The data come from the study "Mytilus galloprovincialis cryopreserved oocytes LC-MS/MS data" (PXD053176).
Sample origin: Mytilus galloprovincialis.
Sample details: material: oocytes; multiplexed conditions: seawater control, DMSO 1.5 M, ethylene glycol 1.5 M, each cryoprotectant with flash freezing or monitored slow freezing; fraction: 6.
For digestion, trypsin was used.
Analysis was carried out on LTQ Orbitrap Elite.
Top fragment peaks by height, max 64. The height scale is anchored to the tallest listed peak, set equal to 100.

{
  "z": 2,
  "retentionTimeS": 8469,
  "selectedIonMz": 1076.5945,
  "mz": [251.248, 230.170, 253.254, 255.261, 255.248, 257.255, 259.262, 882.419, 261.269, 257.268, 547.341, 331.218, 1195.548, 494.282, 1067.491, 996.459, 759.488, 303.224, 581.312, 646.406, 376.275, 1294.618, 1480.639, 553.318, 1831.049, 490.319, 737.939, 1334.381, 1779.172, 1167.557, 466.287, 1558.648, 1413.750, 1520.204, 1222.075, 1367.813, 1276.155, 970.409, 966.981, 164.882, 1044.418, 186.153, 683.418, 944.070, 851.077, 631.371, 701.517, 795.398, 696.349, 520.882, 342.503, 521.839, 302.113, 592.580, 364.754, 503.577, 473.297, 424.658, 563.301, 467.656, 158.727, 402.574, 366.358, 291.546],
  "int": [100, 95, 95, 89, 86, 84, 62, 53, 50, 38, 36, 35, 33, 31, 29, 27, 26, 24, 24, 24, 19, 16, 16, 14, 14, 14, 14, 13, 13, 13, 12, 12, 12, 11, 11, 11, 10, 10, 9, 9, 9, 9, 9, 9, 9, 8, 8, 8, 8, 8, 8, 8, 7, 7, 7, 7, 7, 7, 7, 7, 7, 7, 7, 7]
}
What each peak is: 376.28 y1; 490.32 y2; 547.34 y3; 646.41 y4; 759.49 y5; 331.22 b1; 494.28 b2; 581.31 b3; 882.42 b5; 996.46 b6; 1067.49 b7; 1195.55 b8; 1294.62 b9; 473.30 y2-NH3; 563.30 b3-H2O; 303.22 a1; 466.29 a2; 553.32 a3; 1167.56 a8; 230.17 cleaved tag
Potential peptides:
1) (tmt)-TYSWDNAQVVLVGNK(tmt) (confidence 0.99)
Mods: a TMT 6/10/11-plex tag on the N-terminus and a TMT 6/10/11-plex tag on K15
Chemical formula: C92[13C]8H156N22[15N]2O28
Theoretical neutral mass: 2151.1730 Da
Precursor mass error: +0.7 ppm
Cleavages seen: 13 of 14
From protein: Ras-related protein Rab-3C (MGAL_10B039024, A0A8B6FZN1)
Protein's organism: Mytilus galloprovincialis
Measured neutral mass: 2151.174 Da
Residues whose order the peaks leave open: W4-D5